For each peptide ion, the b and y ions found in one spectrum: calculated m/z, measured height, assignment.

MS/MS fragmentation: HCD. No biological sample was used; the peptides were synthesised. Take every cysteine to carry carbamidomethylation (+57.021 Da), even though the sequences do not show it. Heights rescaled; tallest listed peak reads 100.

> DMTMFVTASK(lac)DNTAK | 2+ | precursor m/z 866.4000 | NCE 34
147.113 (30) [y1]
218.150 (19) [y2]
247.075 (39) [b2]
319.198 (11) [y3]
348.122 (68) [b3]
433.241 (24) [y4]
479.163 (9) [b4]
548.267 (27) [y5]
626.231 (6) [b5]
748.384 (21) [y6]
835.416 (42) [y7]
906.453 (39) [y8]
1007.500 (100) [y9]
1106.569 (54) [y10]
1253.637 (47) [y11]
1384.678 (9) [y12]

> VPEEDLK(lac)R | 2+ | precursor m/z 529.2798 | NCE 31
175.119 (13) [y1]
197.128 (7) [b2]
302.177 (1) [y4²⁺]
326.171 (2) [b3]
375.235 (5) [y2]
479.746 (100) [y7²⁺]
488.319 (6) [y3]
570.241 (1) [b5]
603.346 (8) [y4]
732.389 (26) [y5]
861.431 (31) [y6]
883.441 (1) [b7]
958.484 (15) [y7]

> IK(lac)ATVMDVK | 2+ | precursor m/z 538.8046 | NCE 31
147.113 (48) [y1]
246.181 (46) [y2]
314.207 (46) [b2]
385.245 (17) [b3]
416.218 (2) [b7²⁺]
482.263 (24) [y8²⁺]
486.292 (6) [b4]
492.249 (14) [y4]
585.361 (5) [b5]
591.317 (5) [y5]
692.365 (24) [y6]
763.402 (100) [y7]
831.428 (3) [b7]
963.518 (36) [y8]

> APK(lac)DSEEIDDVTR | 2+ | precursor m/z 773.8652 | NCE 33
169.097 (13) [b2]
175.119 (19) [y1]
276.167 (5) [y2]
369.213 (42) [b3]
375.235 (23) [y3]
484.240 (15) [b4]
490.262 (23) [y4]
571.272 (5) [b5]
605.289 (20) [y5]
689.820 (5) [y11²⁺]
700.315 (4) [b6]
718.373 (19) [y6]
738.347 (97) [y12²⁺]
847.416 (30) [y7]
976.458 (18) [y8]
1063.490 (58) [y9]
1178.517 (100) [y10]
1378.633 (51) [y11]

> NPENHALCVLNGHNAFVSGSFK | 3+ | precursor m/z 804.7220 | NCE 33
147.113 (79) [y1]
212.103 (50) [b2]
294.181 (57) [y2]
341.146 (46) [b3]
438.235 (31) [y4]
455.188 (16) [b4]
468.703 (28) [b8²⁺]
518.237 (12) [b9²⁺]
525.267 (100) [y5]
547.275 (38) [y10²⁺]
575.786 (18) [y11²⁺]
592.247 (24) [b5]
624.335 (37) [y6]
632.807 (16) [y12²⁺]
663.284 (40) [b6]
728.841 (23) [b13²⁺]
771.404 (42) [y7]
776.369 (31) [b7]
818.899 (25) [y15²⁺]
821.381 (23) [b15²⁺]
842.441 (59) [y8]
875.441 (31) [y16²⁺]
910.959 (21) [y17²⁺]
936.399 (15) [b8]
944.450 (24) [b17²⁺]
956.484 (95) [y9]
979.489 (45) [y18²⁺]
1035.468 (42) [b9]
1036.510 (23) [y19²⁺]
1148.552 (23) [b10]
1150.564 (53) [y11]
1264.607 (62) [y12]
1319.616 (21) [b12]

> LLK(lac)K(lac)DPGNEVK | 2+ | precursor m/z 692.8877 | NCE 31
147.113 (21) [y1]
227.175 (16) [b2]
246.181 (22) [y2]
375.224 (4) [y3]
427.292 (38) [b3]
448.758 (1) [b7²⁺]
479.746 (1) [y8²⁺]
489.267 (4) [y4]
505.779 (2) [b8²⁺]
579.804 (39) [y9²⁺]
627.408 (4) [b4]
636.346 (4) [y10²⁺]
643.341 (100) [y6]
742.435 (5) [b5]
758.368 (21) [y7]
896.509 (1) [b7]
958.484 (31) [y8]
1010.552 (2) [b8]
1139.594 (3) [b9]
1158.600 (22) [y9]
1238.663 (1) [b10]
1271.684 (1) [y10]

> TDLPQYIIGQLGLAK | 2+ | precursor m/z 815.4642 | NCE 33
147.113 (17) [y1]
217.082 (53) [b2]
218.150 (19) [y2]
330.166 (13) [b3]
331.234 (10) [y3]
388.255 (35) [y4]
427.219 (3) [b4]
501.340 (27) [y5]
555.277 (3) [b5]
629.398 (10) [y6]
650.885 (39) [y12²⁺]
686.420 (96) [y7]
718.341 (10) [b6]
799.504 (97) [y8]
831.425 (4) [b7]
912.588 (71) [y9]
1075.651 (100) [y10]
1203.710 (22) [y11]
1300.762 (46) [y12]

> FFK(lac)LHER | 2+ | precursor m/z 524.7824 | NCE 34
175.119 (42) [y1]
277.656 (1) [y4²⁺]
295.144 (7) [b2]
304.162 (19) [y2]
377.714 (17) [y5²⁺]
441.220 (43) [y3]
451.248 (27) [y6²⁺]
495.260 (20) [b3]
554.305 (81) [y4]
608.344 (2) [b4]
745.403 (1) [b5]
754.421 (100) [y5]
901.489 (35) [y6]

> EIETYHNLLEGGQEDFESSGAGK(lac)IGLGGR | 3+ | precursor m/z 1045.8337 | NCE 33
175.119 (22) [y1]
232.140 (6) [y2]
243.134 (12) [b2]
289.162 (43) [y3]
402.246 (10) [y4]
459.267 (100) [y5]
572.352 (47) [y6]
772.468 (16) [y7]
773.346 (8) [b6]
829.489 (58) [y8]
887.389 (19) [b7]
900.526 (20) [y9]
957.548 (60) [y10]
1000.473 (32) [b8]
1044.580 (48) [y11]
1113.557 (25) [b9]
1131.612 (74) [y12]
1242.600 (31) [b10]
1260.654 (35) [y13]
1299.622 (8) [b11]
1356.643 (8) [b12]
1407.723 (18) [y14]
1484.702 (6) [b13]
1522.750 (10) [y15]

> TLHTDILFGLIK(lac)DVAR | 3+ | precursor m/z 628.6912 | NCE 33
175.119 (26) [y1]
215.139 (5) [b2]
246.156 (8) [y2]
330.687 (11) [y5²⁺]
341.182 (3) [b6²⁺]
345.224 (27) [y3]
352.198 (11) [b3]
387.229 (21) [y6²⁺]
443.771 (3) [y7²⁺]
453.246 (4) [b4]
460.251 (46) [y4]
568.273 (26) [b5]
660.367 (100) [y5]
681.357 (34) [b6]
773.452 (75) [y6]
794.441 (32) [b7]
886.536 (9) [y7]
941.509 (8) [b8]
943.557 (52) [y8]
998.531 (39) [b9]
1090.625 (17) [y9]
1111.615 (12) [b10]
1224.699 (5) [b11]

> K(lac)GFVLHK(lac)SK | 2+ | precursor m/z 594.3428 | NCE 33
147.113 (11) [y1]
234.145 (24) [y2]
258.145 (51) [b2]
342.706 (3) [y5²⁺]
392.240 (2) [y6²⁺]
405.213 (100) [b3]
434.261 (53) [y3]
465.774 (10) [y7²⁺]
477.774 (2) [b7²⁺]
494.285 (7) [y8²⁺]
504.282 (15) [b4]
521.290 (2) [b8²⁺]
571.320 (67) [y4]
617.366 (5) [b5]
684.404 (69) [y5]
754.425 (32) [b6]
783.472 (43) [y6]
930.541 (37) [y7]
954.541 (11) [b7]
987.562 (68) [y8]
1041.573 (7) [b8]

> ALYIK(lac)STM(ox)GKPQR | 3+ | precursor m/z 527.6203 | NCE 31
175.119 (26) [y1]
185.128 (53) [b2]
200.619 (1) [y3²⁺]
293.177 (1) [y5²⁺]
331.200 (3) [b5²⁺]
348.192 (22) [b3]
366.695 (6) [y6²⁺]
400.230 (53) [y3]
417.219 (6) [y7²⁺]
460.735 (29) [y8²⁺]
560.793 (100) [y9²⁺]
591.315 (1) [b10²⁺]
617.335 (53) [y10²⁺]
698.866 (41) [y11²⁺]
703.871 (1) [b12²⁺]
732.382 (7) [y6]
748.424 (2) [b6]
755.408 (4) [y12²⁺]
833.430 (16) [y7]
849.472 (1) [b7]
920.462 (26) [y8]
996.507 (1) [b8]
1120.578 (14) [y9]